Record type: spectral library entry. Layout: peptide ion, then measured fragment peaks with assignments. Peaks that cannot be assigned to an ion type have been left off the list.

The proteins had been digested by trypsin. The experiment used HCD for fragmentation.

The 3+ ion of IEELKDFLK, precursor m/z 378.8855
120.081	53	imm(F)
129.103	100	y1-H2O
130.087	66	y1-NH3
147.113	94	y1
215.140	42	a2
231.098	21	EE-CO internal
235.108	11	DF-CO internal
241.081	16	EE-H2O internal
242.186	13	y2-H2O
243.134	18	b2
259.092	19	EE internal
260.198	19	y2
263.104	11	DF internal
382.240	10	y6 2+
407.267	27	y3
437.756	16	y7-H2O 2+
502.275	53	y8-H2O 2+
504.282	12	y4-H2O
522.297	27	y4
650.392	33	y5
763.475	23	y6
892.515	12	y7
Match confidence: 99%